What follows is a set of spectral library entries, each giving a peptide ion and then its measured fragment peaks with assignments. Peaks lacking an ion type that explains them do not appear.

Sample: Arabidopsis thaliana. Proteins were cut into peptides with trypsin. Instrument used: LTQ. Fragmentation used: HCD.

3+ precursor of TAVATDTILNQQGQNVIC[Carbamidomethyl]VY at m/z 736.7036
182.081	9999 (y1)
173.092	7792 (b2)
136.075	7626 (imm. Y)
133.043	5600 (imm. C(cam))
272.157	5019 (b3)
281.149	3745 (y2)
145.097	3559 (a2)
101.071	2685 (imm. Q)
755.393	2328 (b8-H2O)
343.198	1970 (b4)
773.409	1914 (b8)
660.318	1899 (b7)
327.203	1765 (internal NVI)
441.176	1742 (y3)
373.187	1533 (internal VIC[Carbamidomethyl])
444.247	1356 (b5)
868.475	1046 (b9-H2O)
886.486	886 (b9)
559.269	807 (b6)
426.243	780 (b5-H2O)
428.185	753 (internal NQQG)
Confidence: 0.99